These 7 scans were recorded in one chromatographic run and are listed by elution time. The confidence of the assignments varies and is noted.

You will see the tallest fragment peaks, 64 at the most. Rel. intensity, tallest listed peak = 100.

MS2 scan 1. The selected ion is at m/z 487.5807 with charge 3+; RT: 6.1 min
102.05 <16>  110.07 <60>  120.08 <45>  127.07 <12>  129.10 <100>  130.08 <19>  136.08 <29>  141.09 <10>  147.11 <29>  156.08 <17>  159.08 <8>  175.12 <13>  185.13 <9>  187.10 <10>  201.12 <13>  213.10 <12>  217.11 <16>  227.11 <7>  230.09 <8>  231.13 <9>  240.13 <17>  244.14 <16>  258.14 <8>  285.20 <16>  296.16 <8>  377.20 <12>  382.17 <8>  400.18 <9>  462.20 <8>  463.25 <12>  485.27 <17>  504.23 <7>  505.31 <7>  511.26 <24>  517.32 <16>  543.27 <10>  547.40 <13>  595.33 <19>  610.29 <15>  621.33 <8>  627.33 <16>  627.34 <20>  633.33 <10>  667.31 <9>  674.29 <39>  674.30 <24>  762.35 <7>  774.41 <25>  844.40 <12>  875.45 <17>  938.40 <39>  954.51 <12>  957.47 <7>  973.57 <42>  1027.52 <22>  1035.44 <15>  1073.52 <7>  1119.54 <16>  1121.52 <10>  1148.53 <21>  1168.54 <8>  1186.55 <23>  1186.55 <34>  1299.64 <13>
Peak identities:
mz,ion
102.05,a1
110.07,Imm-H
120.08,Imm-F
129.10,y1-H2O
240.13,b2-H2O
377.20,y3
627.34,y5
667.31,b7-H2O
774.41,y6
875.45,y7
954.51,y8-H2O
Putative peptide: EKGGDPTFIHTEK selected as M+2
Probability correct: 80%

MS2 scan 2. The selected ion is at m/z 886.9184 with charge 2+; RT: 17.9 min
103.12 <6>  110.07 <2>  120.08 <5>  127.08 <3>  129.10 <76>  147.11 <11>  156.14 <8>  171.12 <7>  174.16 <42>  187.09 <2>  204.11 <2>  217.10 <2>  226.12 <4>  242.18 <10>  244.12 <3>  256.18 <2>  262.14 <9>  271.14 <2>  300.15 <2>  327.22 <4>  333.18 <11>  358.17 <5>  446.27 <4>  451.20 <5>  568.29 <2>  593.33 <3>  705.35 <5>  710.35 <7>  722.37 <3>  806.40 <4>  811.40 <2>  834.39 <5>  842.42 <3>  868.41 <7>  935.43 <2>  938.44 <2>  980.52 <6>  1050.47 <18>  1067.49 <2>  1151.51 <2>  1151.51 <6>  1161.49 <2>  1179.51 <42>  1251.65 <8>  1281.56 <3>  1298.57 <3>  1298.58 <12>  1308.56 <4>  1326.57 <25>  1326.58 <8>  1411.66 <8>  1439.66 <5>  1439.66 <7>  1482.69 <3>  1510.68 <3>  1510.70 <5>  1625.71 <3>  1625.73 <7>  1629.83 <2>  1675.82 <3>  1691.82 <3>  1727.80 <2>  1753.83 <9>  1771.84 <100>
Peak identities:
mz,ion
110.07,Imm-H
120.08,Imm-F
129.10,y1-H2O
147.11,y1
262.14,y2
333.18,y3
446.27,y4
568.29,b4
593.33,y5
705.35,b5
722.37,y6
806.40,a6
834.39,b6
935.43,b7
938.44,y8
1050.47,b8
1067.49,y9
1151.51,a9
1161.49,b9-H2O
1179.51,b9
1298.58,a10
1308.56,b10-H2O
1326.57,b10
1411.66,a11
1439.66,b11
1482.69,a12
1510.70,b12
1625.73,b13
1771.84,parent
Putative peptide: RTYFHETDEFIADK selected as M+1
Probability correct: 99%
Mods: none | Intensity explained: 67% | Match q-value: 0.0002

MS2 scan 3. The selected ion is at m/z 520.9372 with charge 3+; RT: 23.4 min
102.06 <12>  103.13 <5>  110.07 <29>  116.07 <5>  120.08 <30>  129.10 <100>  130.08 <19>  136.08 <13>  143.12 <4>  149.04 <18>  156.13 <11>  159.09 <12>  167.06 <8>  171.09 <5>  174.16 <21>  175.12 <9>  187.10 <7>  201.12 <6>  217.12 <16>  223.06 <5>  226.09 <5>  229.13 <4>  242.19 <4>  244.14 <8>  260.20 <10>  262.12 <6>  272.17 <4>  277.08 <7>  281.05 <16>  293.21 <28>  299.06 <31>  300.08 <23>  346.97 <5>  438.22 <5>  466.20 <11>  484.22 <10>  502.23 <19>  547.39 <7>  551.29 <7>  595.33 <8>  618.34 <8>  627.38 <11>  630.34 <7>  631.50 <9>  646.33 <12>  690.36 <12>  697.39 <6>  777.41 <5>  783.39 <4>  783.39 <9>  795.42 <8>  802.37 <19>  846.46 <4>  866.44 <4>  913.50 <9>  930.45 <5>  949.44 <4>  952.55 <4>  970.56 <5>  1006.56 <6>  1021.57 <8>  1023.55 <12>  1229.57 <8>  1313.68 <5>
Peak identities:
mz,ion
110.07,Imm-H
120.08,Imm-F
129.10,y1-H2O
201.12,y2-NH3
618.34,a5
630.34,y6
646.33,b5
777.41,y7
783.39,b6
930.45,b7
1229.57,b10
Putative peptide: RFENVHFPDSLAK selected as M+1
Probability correct: 65%

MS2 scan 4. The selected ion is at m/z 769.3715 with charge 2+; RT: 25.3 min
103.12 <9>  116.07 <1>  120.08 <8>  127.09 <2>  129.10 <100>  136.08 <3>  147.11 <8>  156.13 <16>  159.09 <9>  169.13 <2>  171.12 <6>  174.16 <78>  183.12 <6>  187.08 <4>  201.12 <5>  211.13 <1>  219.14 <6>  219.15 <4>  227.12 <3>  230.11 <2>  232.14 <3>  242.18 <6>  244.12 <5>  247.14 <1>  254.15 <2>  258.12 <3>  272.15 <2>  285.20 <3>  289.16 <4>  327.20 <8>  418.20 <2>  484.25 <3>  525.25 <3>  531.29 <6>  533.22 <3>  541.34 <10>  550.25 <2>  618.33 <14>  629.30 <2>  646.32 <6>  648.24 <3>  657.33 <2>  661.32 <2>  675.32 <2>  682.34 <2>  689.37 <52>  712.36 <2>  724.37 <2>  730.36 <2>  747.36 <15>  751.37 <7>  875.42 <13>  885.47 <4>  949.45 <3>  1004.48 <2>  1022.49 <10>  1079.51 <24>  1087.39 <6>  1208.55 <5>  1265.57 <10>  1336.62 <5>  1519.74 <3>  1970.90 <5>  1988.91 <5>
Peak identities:
mz,ion
120.08,Imm-F
201.12,b2
254.15,b3-H2O
289.16,y2
418.20,y3
531.29,y4
646.32,y5
747.36,y6
875.42,y7
1004.48,y8-H2O
1022.49,y8
1079.51,y9
1208.55,y10
1265.57,y11
1336.62,y12
Putative peptide: LSAGEGFQTDLENR selected as M+1
Probability correct: 99%
Mods: none | Intensity explained: 21% | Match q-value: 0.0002

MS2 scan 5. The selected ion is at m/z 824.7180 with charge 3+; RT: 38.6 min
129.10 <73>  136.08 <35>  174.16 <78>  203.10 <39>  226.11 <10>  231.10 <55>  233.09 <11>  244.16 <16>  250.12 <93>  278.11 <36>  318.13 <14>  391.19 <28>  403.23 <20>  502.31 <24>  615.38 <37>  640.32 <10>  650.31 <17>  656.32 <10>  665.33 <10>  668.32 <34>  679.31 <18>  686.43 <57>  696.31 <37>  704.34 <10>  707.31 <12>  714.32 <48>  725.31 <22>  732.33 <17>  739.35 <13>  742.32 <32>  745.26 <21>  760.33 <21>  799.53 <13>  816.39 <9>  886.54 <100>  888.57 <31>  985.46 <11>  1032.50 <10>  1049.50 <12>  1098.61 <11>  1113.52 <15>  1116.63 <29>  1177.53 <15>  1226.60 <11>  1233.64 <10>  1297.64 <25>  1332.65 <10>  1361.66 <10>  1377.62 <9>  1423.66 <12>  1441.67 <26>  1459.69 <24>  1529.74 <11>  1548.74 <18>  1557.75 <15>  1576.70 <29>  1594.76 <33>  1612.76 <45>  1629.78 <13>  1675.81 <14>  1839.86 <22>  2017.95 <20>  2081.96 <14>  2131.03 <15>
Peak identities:
mz,ion
129.10,y1-H2O
136.08,Imm-Y
250.12,a2
278.11,b2
391.19,b3
656.32,y5
985.46,y8-CH4SO
1113.52,y9-CH4SO
1177.53,y9
1226.60,y10-CH4SO
1297.64,y11-CH4SO
1361.66,y11
1423.66,b12
1839.86,y15
2017.95,y17-CH4SO
2081.96,y17
2131.03,y18-CH4SO
Putative peptide: NYINQYSEVAIQMVM[+31.9898]HM[+15.9949]QPK
Probability correct: 20%
Competing matches: NYINQYSEVAIQM[+15.9949]VM[+31.9898]HMQPK (15%)
The peaks do not settle the modification site.

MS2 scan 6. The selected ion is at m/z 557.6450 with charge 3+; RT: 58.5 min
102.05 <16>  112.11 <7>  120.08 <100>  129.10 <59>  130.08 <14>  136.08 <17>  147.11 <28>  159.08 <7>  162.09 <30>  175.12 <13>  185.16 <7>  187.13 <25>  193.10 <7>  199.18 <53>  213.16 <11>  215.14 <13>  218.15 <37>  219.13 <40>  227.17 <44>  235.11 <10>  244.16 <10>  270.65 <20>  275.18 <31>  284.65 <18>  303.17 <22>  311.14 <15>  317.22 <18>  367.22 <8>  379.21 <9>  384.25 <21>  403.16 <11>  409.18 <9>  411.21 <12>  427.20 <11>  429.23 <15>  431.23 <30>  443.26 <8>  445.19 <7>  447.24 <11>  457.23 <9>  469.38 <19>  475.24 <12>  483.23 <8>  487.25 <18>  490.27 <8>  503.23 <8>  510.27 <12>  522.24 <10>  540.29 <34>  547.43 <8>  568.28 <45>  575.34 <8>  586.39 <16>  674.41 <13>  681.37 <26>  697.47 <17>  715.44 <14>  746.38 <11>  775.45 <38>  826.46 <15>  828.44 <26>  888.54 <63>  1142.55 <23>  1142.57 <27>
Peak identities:
mz,ion
102.05,Imm-E
112.11,a1
120.08,Imm-F
129.10,y1-H2O
136.08,Imm-Y
147.11,y1
218.15,y2
275.18,a2
284.65,b4^2
303.17,b2
317.22,y3
379.21,int QHL
431.23,b3
540.29,a4
568.28,b4
586.39,y6
681.37,b5
715.44,y7
826.46,y8-NH3
828.44,b6
1142.57,b9
Putative peptide: [+26.0157]-IYQHLFQEGVLVAK
Probability correct: 90%
Mods: an acetaldehyde adduct on the N-terminus | Intensity explained: 45% | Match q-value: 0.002

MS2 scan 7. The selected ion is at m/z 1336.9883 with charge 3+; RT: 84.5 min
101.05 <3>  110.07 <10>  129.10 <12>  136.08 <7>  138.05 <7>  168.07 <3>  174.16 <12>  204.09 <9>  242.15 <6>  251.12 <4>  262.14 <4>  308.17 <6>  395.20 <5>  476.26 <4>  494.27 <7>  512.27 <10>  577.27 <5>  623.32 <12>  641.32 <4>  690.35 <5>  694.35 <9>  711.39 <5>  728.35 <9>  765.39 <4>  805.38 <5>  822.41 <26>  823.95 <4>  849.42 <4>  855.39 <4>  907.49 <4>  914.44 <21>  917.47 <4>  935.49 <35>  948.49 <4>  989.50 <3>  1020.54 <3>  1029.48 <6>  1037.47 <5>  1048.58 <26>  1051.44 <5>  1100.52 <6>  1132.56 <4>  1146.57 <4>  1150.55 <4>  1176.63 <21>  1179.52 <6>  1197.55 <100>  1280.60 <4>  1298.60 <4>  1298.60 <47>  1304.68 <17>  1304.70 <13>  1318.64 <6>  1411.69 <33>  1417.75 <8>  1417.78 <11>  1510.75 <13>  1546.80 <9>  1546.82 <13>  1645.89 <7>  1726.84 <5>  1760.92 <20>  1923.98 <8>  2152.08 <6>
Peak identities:
mz,ion
110.07,Imm-H
129.10,y1-H2O
136.08,Imm-Y
262.14,y2
308.17,b3
395.20,b4
476.26,b5-H2O
494.27,b5
623.32,b6
641.32,y5
694.35,b7
728.35,y6
765.39,b14-NH3^2
805.38,b8-NH3
822.41,b8
855.39,y15-NH3^2
914.44,y7
917.47,b9-H2O
935.49,b9
1029.48,y8
1048.58,b10
1100.52,y9
1132.56,b20-NH3^2
1176.63,b11
1197.55,y10
1280.60,y11-H2O
1298.60,y11
1304.70,b12
1411.69,y12
1417.78,b13
1510.75,y13
1546.82,b14
1645.89,b15
1726.84,y15
1760.92,b16
1923.98,b17
2152.08,b19
Putative peptide: IGHSVEAQILQQLEVDYIDESEVLTPADWSEHIDK selected as M+2
Probability correct: 99%
Mods: none | Intensity explained: 71% | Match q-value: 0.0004

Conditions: Proteolysis: trypsin.